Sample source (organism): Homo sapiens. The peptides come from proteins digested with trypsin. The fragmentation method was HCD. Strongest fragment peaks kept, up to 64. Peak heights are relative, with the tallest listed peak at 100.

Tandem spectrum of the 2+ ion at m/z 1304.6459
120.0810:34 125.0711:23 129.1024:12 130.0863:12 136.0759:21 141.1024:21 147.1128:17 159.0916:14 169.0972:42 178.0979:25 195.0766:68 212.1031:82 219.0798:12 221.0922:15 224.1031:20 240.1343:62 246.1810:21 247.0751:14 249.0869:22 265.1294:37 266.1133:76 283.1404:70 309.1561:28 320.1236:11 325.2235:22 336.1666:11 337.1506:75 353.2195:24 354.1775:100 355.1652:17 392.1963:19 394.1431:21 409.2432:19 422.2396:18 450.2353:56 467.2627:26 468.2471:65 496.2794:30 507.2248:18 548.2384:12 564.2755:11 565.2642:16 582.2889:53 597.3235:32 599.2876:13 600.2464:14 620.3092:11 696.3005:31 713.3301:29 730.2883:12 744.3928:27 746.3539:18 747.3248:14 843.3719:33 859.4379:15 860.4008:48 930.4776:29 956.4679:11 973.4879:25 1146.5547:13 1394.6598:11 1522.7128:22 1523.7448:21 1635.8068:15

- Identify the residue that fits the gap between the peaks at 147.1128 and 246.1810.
  Difference 99.0682, in line with valine (V) (residue mass 99.0684).

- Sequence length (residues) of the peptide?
  The peptide is 23 residues long.

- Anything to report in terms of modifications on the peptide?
  None.

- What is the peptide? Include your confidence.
  NPAAIDMFIIGATFTDWFTSYVK, probability 99%

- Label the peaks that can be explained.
  Imm-F	120.0810
y1-H2O+	129.1024
y1-NH3+	130.0863
Imm-Y	136.0759
int. PA-CO	141.1024
y1+	147.1128
Imm-W	159.0916
int. PA	169.0972
b2-NH3+	195.0766
b2+	212.1031
int. DM-CO	219.0798
int. PAA	240.1343
y2+	246.1810
int. DM	247.0751
b3-H2O+	265.1294
b3-NH3+	266.1133
b3+	283.1404
b4-H2O+	336.1666
b4-NH3+	337.1506
int. PAAI	353.2195
b4+	354.1775
int. DMF	394.1431
y3+	409.2432
b5-NH3+	450.2353
b5+	467.2627
int. PAAID	468.2471
y4+	496.2794
int. IDMF	507.2248
b6-H2O+	564.2755
b6-NH3+	565.2642
b6+	582.2889
y5+	597.3235
int. PAAIDM	599.2876
b7-NH3+	696.3005
b7+	713.3301
y6+	744.3928
b8-NH3+	843.3719
b8+	860.4008
y7+	930.4776
b9-NH3+	956.4679
b9+	973.4879
y9+	1146.5547
y11+	1394.6598
y13+	1522.7128
y14+	1635.8068

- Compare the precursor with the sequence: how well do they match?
  Calculation gives m/z 1304.6433, hence an error of +2.0 ppm.